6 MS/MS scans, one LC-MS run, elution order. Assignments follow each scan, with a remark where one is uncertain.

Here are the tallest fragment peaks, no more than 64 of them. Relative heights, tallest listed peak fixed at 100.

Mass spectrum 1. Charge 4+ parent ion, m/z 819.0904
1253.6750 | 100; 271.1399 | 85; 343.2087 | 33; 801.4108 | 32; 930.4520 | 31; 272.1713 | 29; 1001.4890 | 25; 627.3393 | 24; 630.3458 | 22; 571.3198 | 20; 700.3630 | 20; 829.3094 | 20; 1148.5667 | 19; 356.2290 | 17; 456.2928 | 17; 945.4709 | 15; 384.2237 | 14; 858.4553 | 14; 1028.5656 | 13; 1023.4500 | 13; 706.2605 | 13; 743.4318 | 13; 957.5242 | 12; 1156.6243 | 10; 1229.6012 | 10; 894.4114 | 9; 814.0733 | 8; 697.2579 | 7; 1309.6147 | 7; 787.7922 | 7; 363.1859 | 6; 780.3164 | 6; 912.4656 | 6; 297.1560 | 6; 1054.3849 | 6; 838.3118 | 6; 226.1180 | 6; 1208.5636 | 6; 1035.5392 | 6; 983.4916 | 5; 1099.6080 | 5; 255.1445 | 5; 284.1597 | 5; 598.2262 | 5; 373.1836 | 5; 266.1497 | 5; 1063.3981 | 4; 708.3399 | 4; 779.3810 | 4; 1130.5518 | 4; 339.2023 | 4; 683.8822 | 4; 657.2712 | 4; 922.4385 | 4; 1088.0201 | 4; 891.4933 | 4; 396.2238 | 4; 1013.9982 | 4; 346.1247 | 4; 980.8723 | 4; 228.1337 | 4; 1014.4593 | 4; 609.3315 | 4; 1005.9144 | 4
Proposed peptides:
* RTDS[Phospho]THSSNESEYTFSSEFAETEDIAPR [doubtful]
* RTDSTHSS[Phospho]NESEYTFSSEFAETEDIAPR [doubtful]
* RTDSTHS[Phospho]SNESEYTFSSEFAETEDIAPR [doubtful]
* RTDST[Phospho]HSSNESEYTFSSEFAETEDIAPR [doubtful]
Positional isomers that this scan does not fully resolve.
Neutral mass: 3272.332 Da
Peak labels, assuming the first:
1253.6750 | 100 <unknown>; 271.1399 | 85 <unknown>; 343.2087 | 33 <y3>; 801.4108 | 32 <y7>; 930.4520 | 31 <y8>; 272.1713 | 29 <y2>; 1001.4890 | 25 <y9>; 627.3393 | 24 <unknown>; 630.3458 | 22 <unknown>; 571.3198 | 20 <y5>; 700.3630 | 20 <y6>; 829.3094 | 20 <b14-H2O++>; 1148.5667 | 19 <y10>; 356.2290 | 17 <unknown>; 456.2928 | 17 <y4>; 945.4709 | 15 <unknown>; 384.2237 | 14 <unknown>; 858.4553 | 14 <unknown>; 1028.5656 | 13 <unknown>; 1023.4500 | 13 <unknown>; 706.2605 | 13 <b12++>; 743.4318 | 13 <unknown>; 957.5242 | 12 <unknown>; 1156.6243 | 10 <unknown>; 1229.6012 | 10 <unknown>; 894.4114 | 9 <unknown>; 814.0733 | 8 <unknown>; 697.2579 | 7 <b12-H2O++>; 1309.6147 | 7 <unknown>; 787.7922 | 7 <b13++>; 363.1859 | 6 <unknown>; 780.3164 | 6 <unknown>; 912.4656 | 6 <unknown>; 297.1560 | 6 <unknown>; 1054.3849 | 6 <unknown>; 838.3118 | 6 <b14++>; 226.1180 | 6 <unknown>; 1208.5636 | 6 <unknown>; 1035.5392 | 6 <unknown>; 983.4916 | 5 <unknown>; 1099.6080 | 5 <unknown>; 255.1445 | 5 <y2-NH3>; 284.1597 | 5 <unknown>; 598.2262 | 5 <b10++>; 373.1836 | 5 <b3>; 266.1497 | 5 <unknown>; 1063.3981 | 4 <b18++>; 708.3399 | 4 <unknown>; 779.3810 | 4 <unknown>; 1130.5518 | 4 <y10-H2O>; 339.2023 | 4 <unknown>; 683.8822 | 4 <unknown>; 657.2712 | 4 <b12-H3PO4++>; 922.4385 | 4 <unknown>; 1088.0201 | 4 <unknown>; 891.4933 | 4 <unknown>; 396.2238 | 4 <unknown>; 1013.9982 | 4 <unknown>; 346.1247 | 4 <internal-ESE>; 980.8723 | 4 <unknown>; 228.1337 | 4 <unknown>; 1014.4593 | 4 <unknown>; 609.3315 | 4 <unknown>; 1005.9144 | 4 <unknown>

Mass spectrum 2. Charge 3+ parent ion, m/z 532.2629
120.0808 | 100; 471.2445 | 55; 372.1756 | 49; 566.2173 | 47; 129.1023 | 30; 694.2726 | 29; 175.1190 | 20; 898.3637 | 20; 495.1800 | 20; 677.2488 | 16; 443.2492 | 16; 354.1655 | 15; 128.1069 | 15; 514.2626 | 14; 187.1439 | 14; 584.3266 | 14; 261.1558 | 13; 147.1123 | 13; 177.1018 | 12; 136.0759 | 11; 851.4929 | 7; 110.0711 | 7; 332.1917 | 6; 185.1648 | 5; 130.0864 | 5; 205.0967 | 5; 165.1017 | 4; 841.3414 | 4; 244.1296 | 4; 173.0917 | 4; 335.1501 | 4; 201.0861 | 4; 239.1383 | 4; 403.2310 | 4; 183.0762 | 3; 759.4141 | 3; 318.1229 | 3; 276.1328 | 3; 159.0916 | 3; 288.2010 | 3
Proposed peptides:
* [Acetyl]-ITDVIIGFQAC[Carbamidomethyl]C[Carbamidomethyl]R [fairly confident]
Modified residues: acetylation on the N-terminus, carbamidomethylation on C11 and carbamidomethylation on C12
Precursor error: +1.6 ppm
Share of listed intensity explained: 74%
Neutral mass: 1593.767 Da
Peak labels:
120.0808 | 100 <immonium F>; 471.2445 | 55 <b4>; 372.1756 | 49 <b3>; 566.2173 | 47 <y4>; 129.1023 | 30 <unknown>; 694.2726 | 29 <y5>; 175.1190 | 20 <y1>; 898.3637 | 20 <y7>; 495.1800 | 20 <y3>; 677.2488 | 16 <y5-NH3>; 443.2492 | 16 <a4>; 354.1655 | 15 <b3-H2O>; 128.1069 | 15 <a1>; 514.2626 | 14 <unknown>; 187.1439 | 14 <unknown>; 584.3266 | 14 <b5>; 261.1558 | 13 <unknown>; 147.1123 | 13 <unknown>; 177.1018 | 12 <internal-GF-CO>; 136.0759 | 11 <unknown>; 851.4929 | 7 <unknown>; 110.0711 | 7 <unknown>; 332.1917 | 6 <unknown>; 185.1648 | 5 <unknown>; 130.0864 | 5 <unknown>; 205.0967 | 5 <internal-GF>; 165.1017 | 4 <unknown>; 841.3414 | 4 <y6>; 244.1296 | 4 <unknown>; 173.0917 | 4 <unknown>; 335.1501 | 4 <y2>; 201.0861 | 4 <unknown>; 239.1383 | 4 <b2-H2O>; 403.2310 | 4 <unknown>; 183.0762 | 3 <unknown>; 759.4141 | 3 <unknown>; 318.1229 | 3 <y2-NH3>; 276.1328 | 3 <internal-FQ>; 159.0916 | 3 <unknown>; 288.2010 | 3 <unknown>

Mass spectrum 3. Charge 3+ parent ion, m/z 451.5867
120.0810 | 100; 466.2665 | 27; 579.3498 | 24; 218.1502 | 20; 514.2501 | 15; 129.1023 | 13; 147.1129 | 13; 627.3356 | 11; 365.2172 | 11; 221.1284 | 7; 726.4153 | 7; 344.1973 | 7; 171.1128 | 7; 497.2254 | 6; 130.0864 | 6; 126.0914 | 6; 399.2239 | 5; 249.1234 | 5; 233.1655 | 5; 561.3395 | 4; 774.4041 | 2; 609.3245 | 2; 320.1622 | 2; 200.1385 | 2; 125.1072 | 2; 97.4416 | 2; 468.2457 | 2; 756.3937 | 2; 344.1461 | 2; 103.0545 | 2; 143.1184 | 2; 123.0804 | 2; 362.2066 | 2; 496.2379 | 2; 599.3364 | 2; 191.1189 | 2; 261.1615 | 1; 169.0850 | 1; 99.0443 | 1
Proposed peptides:
* [Acetyl]-KVEDLFLTFAK [fairly confident]
Modified residues: acetylation on the N-terminus
Precursor error: -0.4 ppm
Share of listed intensity explained: 94%
Neutral mass: 1351.738 Da
Peak labels:
120.0810 | 100 <immonium F>; 466.2665 | 27 <y4>; 579.3498 | 24 <y5>; 218.1502 | 20 <y2>; 514.2501 | 15 <b4>; 129.1023 | 13 <y1-H2O>; 147.1129 | 13 <y1>; 627.3356 | 11 <b5>; 365.2172 | 11 <y3>; 221.1284 | 7 <internal-TF-CO>; 726.4153 | 7 <y6>; 344.1973 | 7 <internal-FLT-H2O>; 171.1128 | 7 <b1>; 497.2254 | 6 <b4-NH3>; 130.0864 | 6 <y1-NH3>; 126.0914 | 6 <unknown>; 399.2239 | 5 <b3>; 249.1234 | 5 <internal-TF>; 233.1655 | 5 <internal-LF-CO>; 561.3395 | 4 <y5-H2O>; 774.4041 | 2 <b6>; 609.3245 | 2 <b5-H2O>; 320.1622 | 2 <internal-TFA>; 200.1385 | 2 <y2-H2O>; 125.1072 | 2 <unknown>; 97.4416 | 2 <unknown>; 468.2457 | 2 <unknown>; 756.3937 | 2 <b6-H2O>; 344.1461 | 2 <internal-VED>; 103.0545 | 2 <unknown>; 143.1184 | 2 <a1>; 123.0804 | 2 <unknown>; 362.2066 | 2 <internal-FLT>; 496.2379 | 2 <b4-H2O>; 599.3364 | 2 <a5>; 191.1189 | 2 <unknown>; 261.1615 | 1 <internal-LF>; 169.0850 | 1 <unknown>; 99.0443 | 1 <unknown>

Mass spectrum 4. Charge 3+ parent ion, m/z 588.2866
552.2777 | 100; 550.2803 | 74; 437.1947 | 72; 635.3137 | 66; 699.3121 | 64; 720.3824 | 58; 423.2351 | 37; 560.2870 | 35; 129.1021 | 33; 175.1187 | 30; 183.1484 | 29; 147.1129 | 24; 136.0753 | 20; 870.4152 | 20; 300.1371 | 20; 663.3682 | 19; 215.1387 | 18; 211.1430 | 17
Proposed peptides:
* [Delta:H(2)C(2)]-LC[Carbamidomethyl]HLLGMNVM[Oxidation]EFTR [fairly confident]
Modified residues: an acetaldehyde adduct on the N-terminus, carbamidomethylation on C2 and oxidation on M10
Precursor error: +0.9 ppm
Share of listed intensity explained: 73%
Neutral mass: 1761.838 Da
Peak labels:
552.2777 | 100 <y4>; 550.2803 | 74 <b4>; 437.1947 | 72 <b3>; 635.3137 | 66 <y5-CH4SO>; 699.3121 | 64 <y5>; 720.3824 | 58 <b6>; 423.2351 | 37 <y3>; 560.2870 | 35 <unknown>; 129.1021 | 33 <unknown>; 175.1187 | 30 <y1>; 183.1484 | 29 <unknown>; 147.1129 | 24 <unknown>; 136.0753 | 20 <unknown>; 870.4152 | 20 <unknown>; 300.1371 | 20 <b2>; 663.3682 | 19 <b5>; 215.1387 | 18 <unknown>; 211.1430 | 17 <unknown>

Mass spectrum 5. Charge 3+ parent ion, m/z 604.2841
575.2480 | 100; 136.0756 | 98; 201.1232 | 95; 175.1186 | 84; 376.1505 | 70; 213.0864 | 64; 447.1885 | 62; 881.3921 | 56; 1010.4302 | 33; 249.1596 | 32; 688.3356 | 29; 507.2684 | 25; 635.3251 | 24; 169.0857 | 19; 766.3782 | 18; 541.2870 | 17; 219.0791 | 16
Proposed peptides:
* [Delta:H(2)C(2)]-ADYAQLLEDMQNAFR [fairly confident]
Modified residues: an acetaldehyde adduct on the N-terminus
Precursor error: -2.8 ppm
Share of listed intensity explained: 79%
Neutral mass: 1809.830 Da
Peak labels:
575.2480 | 100 <b5>; 136.0756 | 98 <immonium Y>; 201.1232 | 95 <unknown>; 175.1186 | 84 <y1>; 376.1505 | 70 <b3>; 213.0864 | 64 <b2>; 447.1885 | 62 <b4>; 881.3921 | 56 <y7>; 1010.4302 | 33 <y8>; 249.1596 | 32 <unknown>; 688.3356 | 29 <b6>; 507.2684 | 25 <y4>; 635.3251 | 24 <y5>; 169.0857 | 19 <unknown>; 766.3782 | 18 <y6>; 541.2870 | 17 <unknown>; 219.0791 | 16 <unknown>

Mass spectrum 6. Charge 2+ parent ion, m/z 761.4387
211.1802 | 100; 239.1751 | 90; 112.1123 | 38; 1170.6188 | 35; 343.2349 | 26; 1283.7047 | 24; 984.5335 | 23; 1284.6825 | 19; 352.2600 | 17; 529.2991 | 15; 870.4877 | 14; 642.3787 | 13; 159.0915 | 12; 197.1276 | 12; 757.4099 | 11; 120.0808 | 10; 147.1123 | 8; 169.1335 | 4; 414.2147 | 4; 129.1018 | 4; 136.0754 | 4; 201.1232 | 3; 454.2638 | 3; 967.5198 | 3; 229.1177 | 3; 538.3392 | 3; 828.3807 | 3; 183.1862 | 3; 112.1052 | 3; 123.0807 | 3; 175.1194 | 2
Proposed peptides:
* [Delta:H(2)C(2)]-VLIWNLDIGEPVK [fairly confident]
Modified residues: an acetaldehyde adduct on the N-terminus
Precursor error: +1.7 ppm
Share of listed intensity explained: 84%
Neutral mass: 1520.863 Da
Peak labels:
211.1802 | 100 <a2>; 239.1751 | 90 <b2>; 112.1123 | 38 <unknown>; 1170.6188 | 35 <y10>; 343.2349 | 26 <y3>; 1283.7047 | 24 <y11>; 984.5335 | 23 <y9>; 1284.6825 | 19 <unknown>; 352.2600 | 17 <b3>; 529.2991 | 15 <y5>; 870.4877 | 14 <y8>; 642.3787 | 13 <y6>; 159.0915 | 12 <immonium W>; 197.1276 | 12 <internal-PV>; 757.4099 | 11 <y7>; 120.0808 | 10 <unknown>; 147.1123 | 8 <y1>; 169.1335 | 4 <internal-PV-CO>; 414.2147 | 4 <internal-IWN>; 129.1018 | 4 <y1-H2O>; 136.0754 | 4 <unknown>; 201.1232 | 3 <internal-LD-CO>; 454.2638 | 3 <y4-H2O>; 967.5198 | 3 <y9-NH3>; 229.1177 | 3 <internal-LD>; 538.3392 | 3 <b4>; 828.3807 | 3 <unknown>; 183.1862 | 3 <unknown>; 112.1052 | 3 <unknown>; 123.0807 | 3 <unknown>; 175.1194 | 2 <unknown>

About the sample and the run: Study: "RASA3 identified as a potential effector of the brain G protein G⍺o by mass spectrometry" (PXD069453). Taxonomy: Mus musculus. Experimental condition: material: whole brain lysate immunoprecipitate; treatment: control IgG IP; extract: gel plug in-gel tryptic digest. Peptides were produced with trypsin as the protease. The mass spectrometer used for acquisition was Q Exactive Plus.